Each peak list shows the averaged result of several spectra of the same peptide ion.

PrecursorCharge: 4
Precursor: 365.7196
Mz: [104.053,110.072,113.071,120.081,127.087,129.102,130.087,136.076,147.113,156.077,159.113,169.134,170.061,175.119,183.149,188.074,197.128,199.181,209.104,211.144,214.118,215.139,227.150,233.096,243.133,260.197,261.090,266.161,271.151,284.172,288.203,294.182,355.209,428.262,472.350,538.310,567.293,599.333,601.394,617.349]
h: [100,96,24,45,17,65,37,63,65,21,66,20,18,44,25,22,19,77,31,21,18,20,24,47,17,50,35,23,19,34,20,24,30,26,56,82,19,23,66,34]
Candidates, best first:
* LLGGRPLGPMLAHK (confidence 90%)
PTMs: none
Elemental formula: C66H114N20O15S
Intensity explained: 39%
Backbone bonds with an ion: 5 of 13
Residues whose order the peaks leave open: G3-P9, M10-L11
Marked peaks:
147.113 y1
284.172 y2
355.209 y3
599.333 y5
617.349 y12++
129.102 y1-H2O
130.087 y1-NH3
266.161 y2-H2O
199.181 a2
271.151 int GGR
104.053 M immonium
110.072 H immonium

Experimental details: Species of origin: Escherichia coli. Acquired with HCD fragmentation.